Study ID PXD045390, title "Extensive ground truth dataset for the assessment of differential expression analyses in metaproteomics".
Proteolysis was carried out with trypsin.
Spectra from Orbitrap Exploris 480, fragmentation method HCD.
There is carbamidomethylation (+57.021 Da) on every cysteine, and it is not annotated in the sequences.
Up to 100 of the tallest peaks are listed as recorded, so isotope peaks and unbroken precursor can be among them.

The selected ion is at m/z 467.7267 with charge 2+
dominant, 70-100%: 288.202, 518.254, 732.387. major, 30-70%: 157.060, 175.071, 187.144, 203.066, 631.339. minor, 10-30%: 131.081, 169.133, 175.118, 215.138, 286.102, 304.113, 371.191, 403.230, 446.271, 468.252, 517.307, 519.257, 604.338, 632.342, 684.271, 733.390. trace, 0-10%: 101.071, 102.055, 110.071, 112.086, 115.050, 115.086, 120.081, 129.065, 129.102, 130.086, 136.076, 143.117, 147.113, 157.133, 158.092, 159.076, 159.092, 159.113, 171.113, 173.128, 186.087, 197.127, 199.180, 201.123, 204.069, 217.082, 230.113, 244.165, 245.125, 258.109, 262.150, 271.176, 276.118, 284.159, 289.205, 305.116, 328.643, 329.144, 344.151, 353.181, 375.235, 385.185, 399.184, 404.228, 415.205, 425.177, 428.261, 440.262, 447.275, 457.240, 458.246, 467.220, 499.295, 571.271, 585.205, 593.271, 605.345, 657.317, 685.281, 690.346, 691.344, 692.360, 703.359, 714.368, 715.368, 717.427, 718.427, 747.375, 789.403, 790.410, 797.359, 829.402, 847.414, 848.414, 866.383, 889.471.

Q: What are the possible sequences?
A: SDTIDDLR
ID confidence: 0.99

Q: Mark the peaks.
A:
mz,ion
112.09,Imm-R-NH3
158.09,y1-NH3
175.07,a2
175.12,y1
187.14,internal TI-CO
197.13,internal TI-H2O
203.07,b2
204.07,b2 iso1
215.14,internal TI
217.08,internal DT
271.18,y2-NH3
276.12,a3
286.10,b3-H2O
288.20,y2
289.21,y2 iso1
304.11,b3
305.12,b3 iso1
399.18,b4-H2O
403.23,y3
415.21,y7-H2O^2+
518.25,y4
519.26,y4 iso1
631.34,y5
632.34,y5 iso1
732.39,y6
733.39,y6 iso1
829.40,y7-H2O
847.41,y7
848.41,y7 iso1
Looks chimeric with: TGEHCVLSAAISR, 3+, precursor 467.57. Ions: b2 159.08, y2 262.15, y3 375.24, b4 425.18, y4 446.27, y5 517.31, b5 585.21, y6 604.34, b6 684.27, y7 717.43, b7 797.36